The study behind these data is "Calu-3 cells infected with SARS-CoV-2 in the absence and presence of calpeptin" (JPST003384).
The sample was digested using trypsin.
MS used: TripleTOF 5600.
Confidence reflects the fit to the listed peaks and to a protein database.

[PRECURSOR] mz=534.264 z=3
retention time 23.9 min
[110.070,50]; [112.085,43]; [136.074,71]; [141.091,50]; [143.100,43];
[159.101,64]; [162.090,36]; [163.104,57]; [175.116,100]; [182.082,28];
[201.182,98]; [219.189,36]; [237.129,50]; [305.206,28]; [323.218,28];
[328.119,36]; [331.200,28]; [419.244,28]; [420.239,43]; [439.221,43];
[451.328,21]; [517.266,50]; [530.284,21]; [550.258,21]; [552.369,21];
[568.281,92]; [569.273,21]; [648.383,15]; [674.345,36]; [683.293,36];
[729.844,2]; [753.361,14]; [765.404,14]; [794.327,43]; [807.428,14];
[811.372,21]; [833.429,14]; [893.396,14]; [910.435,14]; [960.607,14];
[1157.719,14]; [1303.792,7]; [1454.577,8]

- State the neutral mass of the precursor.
  The value is 1599.770 Da, the product of (m/z − 1.00728) and 3.

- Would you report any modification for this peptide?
  Yes; an iTRAQ 8-plex tag on the N-terminus.

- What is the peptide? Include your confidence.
  [+304.2054]-DRDVQDETYR
Match confidence: 0.99

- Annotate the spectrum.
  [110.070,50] none; [112.085,43] none; [136.074,71] Y immonium; [141.091,50] none; [143.100,43] none;
[159.101,64] none; [162.090,36] none; [163.104,57] none; [175.116,100] y1; [182.082,28] none;
[201.182,98] none; [219.189,36] none; [237.129,50] none; [305.206,28] none; [323.218,28] none;
[328.119,36] none; [331.200,28] none; [419.244,28] none; [420.239,43] b1; [439.221,43] none;
[451.328,21] none; [517.266,50] b6^2; [530.284,21] none; [550.258,21] y4-H2O; [552.369,21] none;
[568.281,92] y4; [569.273,21] none; [648.383,15] none; [674.345,36] b3-NH3; [683.293,36] y5;
[729.844,2] none; [753.361,14] none; [765.404,14] none; [794.327,43] y6-NH3; [807.428,14] none;
[811.372,21] y6; [833.429,14] none; [893.396,14] y7-NH3; [910.435,14] y7; [960.607,14] none;
[1157.719,14] none; [1303.792,7] none; [1454.577,8] none

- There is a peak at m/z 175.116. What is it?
  m/z 175.116 is y1: the last residue (R), charge 1+.

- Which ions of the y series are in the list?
  y1, y4, y5, y6 and y7.

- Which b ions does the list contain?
  b1 and b6.

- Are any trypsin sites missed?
  Uncut after R2; total 1.